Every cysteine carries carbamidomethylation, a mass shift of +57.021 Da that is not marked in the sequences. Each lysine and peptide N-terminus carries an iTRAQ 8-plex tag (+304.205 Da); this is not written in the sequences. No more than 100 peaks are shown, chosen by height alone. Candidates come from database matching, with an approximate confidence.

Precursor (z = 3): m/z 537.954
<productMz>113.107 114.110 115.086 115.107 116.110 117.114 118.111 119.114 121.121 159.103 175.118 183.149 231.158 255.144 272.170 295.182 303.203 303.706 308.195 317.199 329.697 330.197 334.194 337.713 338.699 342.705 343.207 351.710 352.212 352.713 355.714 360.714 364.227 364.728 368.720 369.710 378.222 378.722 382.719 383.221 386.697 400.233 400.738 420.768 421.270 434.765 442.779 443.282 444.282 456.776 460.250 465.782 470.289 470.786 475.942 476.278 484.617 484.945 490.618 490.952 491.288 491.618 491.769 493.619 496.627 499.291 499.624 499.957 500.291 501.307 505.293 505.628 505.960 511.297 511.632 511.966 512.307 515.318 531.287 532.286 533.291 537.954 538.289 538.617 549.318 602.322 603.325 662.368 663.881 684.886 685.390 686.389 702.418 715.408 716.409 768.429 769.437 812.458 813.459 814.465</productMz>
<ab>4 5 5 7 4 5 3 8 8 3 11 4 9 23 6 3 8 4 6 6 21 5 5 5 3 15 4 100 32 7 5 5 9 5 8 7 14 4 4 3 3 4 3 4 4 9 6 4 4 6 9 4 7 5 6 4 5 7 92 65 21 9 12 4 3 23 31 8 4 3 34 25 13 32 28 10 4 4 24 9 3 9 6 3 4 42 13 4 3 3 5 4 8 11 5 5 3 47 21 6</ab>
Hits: {"RATS[Phospho]PLAASTPR": "strong, 90%", "RAT[Phospho]SPLAASTPR": "very weak, 5%"}
The doubt is over which residue is modified.
Modifications: phosphorylation on S4 | Elemental formula: C58[13C]7H115N21[15N]O23P | Share of listed intensity explained: 49% | Observed mass: 1610.840 Da | Stretches of unproven order: A2-T3, S9-T10
What each peak is (top candidate): reporter 113.107; reporter 114.110; reporter 115.107; reporter 116.110; reporter 117.114; reporter 118.111; reporter 119.114; reporter 121.121; y1 175.118; b1^2+ 231.158; y2-NH3 255.144; y2 272.170; b3-H2O^2+ 308.195; b3^2+ 317.199; b4-H3PO4^2+ 351.710; b4-H3PO4^2+ M+1 352.212; b4-H3PO4^2+ M+2 352.713; b5-H3PO4^2+ 400.233; b5-H3PO4^2+ M+1 400.738; b6-H3PO4^2+ 456.776; y4 460.250; y10-H3PO4^2+ 491.769; precursor-H3PO4^3+ 505.293; precursor-H3PO4^3+ M+1 505.628; precursor-H3PO4^3+ M+2 505.960; b2-NH3 515.318; y5 531.287; y5 M+1 532.286; y5 M+2 533.291; precursor^3+ 537.954; precursor^3+ M+1 538.289; precursor^3+ M+2 538.617; y6 602.322; y6 M+1 603.325; b4-H3PO4 702.418; y7 715.408; y7 M+1 716.409; y8 812.458; y8 M+1 813.459; y8 M+2 814.465

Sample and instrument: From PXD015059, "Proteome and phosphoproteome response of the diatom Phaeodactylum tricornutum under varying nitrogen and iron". Taxon: Phaeodactylum tricornutum. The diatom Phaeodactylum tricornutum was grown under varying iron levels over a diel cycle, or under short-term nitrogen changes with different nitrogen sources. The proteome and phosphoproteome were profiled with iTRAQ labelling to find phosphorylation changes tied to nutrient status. The sample: material: cells; fraction: fraction 2. Spectra were acquired on LTQ Orbitrap Velos.